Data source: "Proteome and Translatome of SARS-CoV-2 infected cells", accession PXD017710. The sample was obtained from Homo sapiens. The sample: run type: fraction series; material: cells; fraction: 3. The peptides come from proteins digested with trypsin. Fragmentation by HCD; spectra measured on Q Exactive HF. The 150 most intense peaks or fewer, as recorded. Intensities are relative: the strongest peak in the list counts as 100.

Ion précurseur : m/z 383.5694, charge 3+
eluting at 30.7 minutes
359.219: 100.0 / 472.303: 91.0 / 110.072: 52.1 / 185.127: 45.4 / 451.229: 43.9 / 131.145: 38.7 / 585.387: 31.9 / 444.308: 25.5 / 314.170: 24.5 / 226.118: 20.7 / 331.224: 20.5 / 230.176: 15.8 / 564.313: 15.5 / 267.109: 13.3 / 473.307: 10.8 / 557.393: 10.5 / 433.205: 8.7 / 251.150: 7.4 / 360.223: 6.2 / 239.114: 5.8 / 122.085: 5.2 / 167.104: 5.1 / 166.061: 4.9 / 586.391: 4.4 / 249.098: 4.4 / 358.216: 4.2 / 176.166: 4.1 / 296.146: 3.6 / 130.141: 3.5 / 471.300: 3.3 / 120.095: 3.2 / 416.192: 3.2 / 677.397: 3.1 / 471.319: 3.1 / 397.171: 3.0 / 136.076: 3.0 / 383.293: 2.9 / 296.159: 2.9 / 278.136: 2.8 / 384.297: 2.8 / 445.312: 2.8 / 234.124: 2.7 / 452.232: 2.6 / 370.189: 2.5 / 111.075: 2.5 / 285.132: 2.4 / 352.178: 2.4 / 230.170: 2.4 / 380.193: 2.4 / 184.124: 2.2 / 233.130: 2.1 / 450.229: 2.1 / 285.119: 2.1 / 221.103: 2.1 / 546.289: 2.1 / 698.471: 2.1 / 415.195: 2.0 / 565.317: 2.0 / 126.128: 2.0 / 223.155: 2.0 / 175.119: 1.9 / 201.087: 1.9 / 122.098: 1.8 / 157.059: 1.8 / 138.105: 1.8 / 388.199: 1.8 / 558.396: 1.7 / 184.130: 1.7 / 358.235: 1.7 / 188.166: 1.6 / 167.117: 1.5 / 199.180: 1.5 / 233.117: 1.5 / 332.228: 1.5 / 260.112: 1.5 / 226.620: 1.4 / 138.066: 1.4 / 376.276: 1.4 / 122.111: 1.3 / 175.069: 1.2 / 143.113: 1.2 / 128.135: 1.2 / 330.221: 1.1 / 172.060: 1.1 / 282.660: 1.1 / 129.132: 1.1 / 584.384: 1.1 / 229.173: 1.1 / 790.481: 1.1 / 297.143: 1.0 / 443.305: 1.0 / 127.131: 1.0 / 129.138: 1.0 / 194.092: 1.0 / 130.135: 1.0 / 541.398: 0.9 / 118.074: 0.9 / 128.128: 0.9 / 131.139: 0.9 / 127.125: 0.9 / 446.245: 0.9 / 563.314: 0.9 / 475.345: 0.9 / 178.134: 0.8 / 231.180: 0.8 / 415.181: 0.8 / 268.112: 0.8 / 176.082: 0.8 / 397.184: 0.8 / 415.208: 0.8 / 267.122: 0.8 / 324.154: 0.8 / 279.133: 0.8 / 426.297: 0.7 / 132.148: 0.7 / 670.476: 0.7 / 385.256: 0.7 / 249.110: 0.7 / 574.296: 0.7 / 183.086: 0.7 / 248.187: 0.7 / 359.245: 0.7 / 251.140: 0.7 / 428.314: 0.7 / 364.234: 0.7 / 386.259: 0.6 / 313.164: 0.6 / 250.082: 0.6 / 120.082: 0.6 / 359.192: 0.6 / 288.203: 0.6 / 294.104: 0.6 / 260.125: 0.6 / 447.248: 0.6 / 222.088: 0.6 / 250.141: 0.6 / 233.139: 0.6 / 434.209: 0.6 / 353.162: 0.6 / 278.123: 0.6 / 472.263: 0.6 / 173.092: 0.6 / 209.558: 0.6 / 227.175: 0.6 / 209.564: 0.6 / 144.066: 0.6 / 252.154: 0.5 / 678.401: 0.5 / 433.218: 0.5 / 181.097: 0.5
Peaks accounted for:
y1 175.119
y2 288.203
y4 564.313
y4++ 282.660
y5 677.397
y6 790.481
b3 585.387
a3 557.393
int. LL-CO 199.180
int. LL 227.175
imm(F) 120.082
whole tag 230.170
tag reporter 126.128
tag reporter 127.125
tag reporter 127.131
tag reporter 128.128
tag reporter 128.135
tag reporter 129.132
tag reporter 129.138
tag reporter 130.135
tag reporter 130.141
tag reporter 131.139
tag reporter 131.145
tag reporter M+1 132.148
a3 M+1 558.396
y4 M+1 565.317
b3 M+1 586.391
y5 M+1 678.401
Peptide call: [TMT6plex]-ELLEFLR
Chance of being right: 65%
Neutral mass: 1147.686 Da